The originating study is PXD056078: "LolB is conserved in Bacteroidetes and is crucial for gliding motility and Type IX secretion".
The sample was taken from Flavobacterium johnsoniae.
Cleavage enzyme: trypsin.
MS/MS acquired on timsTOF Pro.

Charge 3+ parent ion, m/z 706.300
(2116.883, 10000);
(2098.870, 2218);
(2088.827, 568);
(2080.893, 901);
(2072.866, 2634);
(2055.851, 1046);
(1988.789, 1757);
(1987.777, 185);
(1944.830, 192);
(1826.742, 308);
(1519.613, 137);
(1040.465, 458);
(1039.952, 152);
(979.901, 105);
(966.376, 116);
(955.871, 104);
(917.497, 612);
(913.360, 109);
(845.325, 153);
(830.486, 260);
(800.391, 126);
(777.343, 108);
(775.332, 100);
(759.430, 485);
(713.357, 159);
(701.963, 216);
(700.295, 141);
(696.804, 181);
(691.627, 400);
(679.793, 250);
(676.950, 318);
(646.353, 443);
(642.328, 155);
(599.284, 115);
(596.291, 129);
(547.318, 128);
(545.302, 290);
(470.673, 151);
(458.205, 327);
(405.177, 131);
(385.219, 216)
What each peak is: y5 (599.284), y8++ +STD[Cation:Ca] (470.673), b3 +RID (385.219), b7 (713.357), b8 +S (800.391), prec-H2O+++ (700.295), prec (2116.883)
Best match: RIDAGEASTFESTDMTGYK with a calcium ion in place of two protons (+37.947 Da) (unlocalised) (prob. 40%); alternatively anything else (prob. 60%)
Observed mass: 2115.878 Da